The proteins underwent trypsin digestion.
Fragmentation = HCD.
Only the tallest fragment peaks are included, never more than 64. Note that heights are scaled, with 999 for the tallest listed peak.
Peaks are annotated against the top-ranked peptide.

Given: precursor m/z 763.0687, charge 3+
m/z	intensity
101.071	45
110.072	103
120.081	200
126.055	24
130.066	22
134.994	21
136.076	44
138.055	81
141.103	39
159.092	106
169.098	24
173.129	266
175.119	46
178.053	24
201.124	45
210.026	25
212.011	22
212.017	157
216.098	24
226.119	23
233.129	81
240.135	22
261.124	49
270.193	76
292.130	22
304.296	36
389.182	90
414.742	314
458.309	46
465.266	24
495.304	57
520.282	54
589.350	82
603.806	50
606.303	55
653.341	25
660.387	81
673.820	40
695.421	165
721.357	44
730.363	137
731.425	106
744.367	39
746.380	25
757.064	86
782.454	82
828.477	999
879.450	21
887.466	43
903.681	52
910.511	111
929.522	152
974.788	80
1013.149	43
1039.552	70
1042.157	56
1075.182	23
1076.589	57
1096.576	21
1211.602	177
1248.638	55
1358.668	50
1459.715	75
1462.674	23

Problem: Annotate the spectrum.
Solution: Imm-Q at 101.07, Imm-F at 120.08, int. PA-CO at 141.10, int. PA at 169.10, int. SL-CO at 173.13, y1 at 175.12, int. SL at 201.12, int. QS at 216.10, int. PQ at 226.12, int. PAA at 240.14, b2 at 270.19, y8 2+ at 414.74, y4 at 458.31, y9 2+ at 465.27, b4 at 495.30, b9 2+ at 520.28, y5 at 589.35, b11 2+ at 606.30, y6 at 660.39, b6 at 695.42, b13-H2O 2+ at 721.36, b13 2+ at 730.36, y7 at 731.43, y14-H2O 2+ at 744.37, precursor-H2O 3+ at 757.06, b7 at 782.45, y8 at 828.48, b8 at 910.51, y9 at 929.52, b9 at 1039.55, y10 at 1076.59, b10 at 1096.58, b11 at 1211.60, y12 at 1248.64, b12 at 1358.67, b13 at 1459.72

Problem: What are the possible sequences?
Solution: RLPQSLSQEGDFTPAAMGLLR
Conf.: very strong, 99%
Runners-up: none found

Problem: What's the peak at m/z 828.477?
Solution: m/z 828.477: y8, the last 8 residues (PAAMGLLR), charge 1+.

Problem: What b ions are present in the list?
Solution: b2, b4, b6, b7, b8, b9, b10, b11, b12 and b13.